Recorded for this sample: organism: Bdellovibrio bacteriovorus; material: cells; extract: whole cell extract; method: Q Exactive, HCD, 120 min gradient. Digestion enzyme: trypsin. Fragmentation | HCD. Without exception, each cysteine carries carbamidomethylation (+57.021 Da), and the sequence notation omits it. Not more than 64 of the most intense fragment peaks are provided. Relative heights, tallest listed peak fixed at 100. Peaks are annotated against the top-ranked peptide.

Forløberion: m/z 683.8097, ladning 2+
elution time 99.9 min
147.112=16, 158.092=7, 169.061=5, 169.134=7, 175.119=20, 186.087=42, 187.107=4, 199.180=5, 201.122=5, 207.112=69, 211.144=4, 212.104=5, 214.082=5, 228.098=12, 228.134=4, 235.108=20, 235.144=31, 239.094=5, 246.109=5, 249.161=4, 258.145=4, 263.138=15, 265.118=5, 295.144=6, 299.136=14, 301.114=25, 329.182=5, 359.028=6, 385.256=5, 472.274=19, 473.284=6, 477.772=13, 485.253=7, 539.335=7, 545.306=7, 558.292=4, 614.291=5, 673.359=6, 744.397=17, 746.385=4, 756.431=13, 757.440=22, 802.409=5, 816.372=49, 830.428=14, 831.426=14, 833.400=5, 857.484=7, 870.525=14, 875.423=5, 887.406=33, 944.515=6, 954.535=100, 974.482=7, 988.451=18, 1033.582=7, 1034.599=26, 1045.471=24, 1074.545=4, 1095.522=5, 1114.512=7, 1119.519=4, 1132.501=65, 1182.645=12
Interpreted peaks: y_1 175.119 | y_3 485.253 | y_4 614.291 | y_6 816.372 | y_7 887.406 | y_8 988.451 | y_9 1045.471 | y_10 1132.501 | b_2 235.108 | y_1-NH3 158.092 | y_10-H2O 1114.512 | a_2 207.112 | internal SGT-H2O 228.098 | internal SGT 246.109
Shortlist:
1. AYSGTAMAEYFR | high
Formula: C61H87N15O19S
Stretches of unproven order: A1-Y2, M7-A8, Y10-F11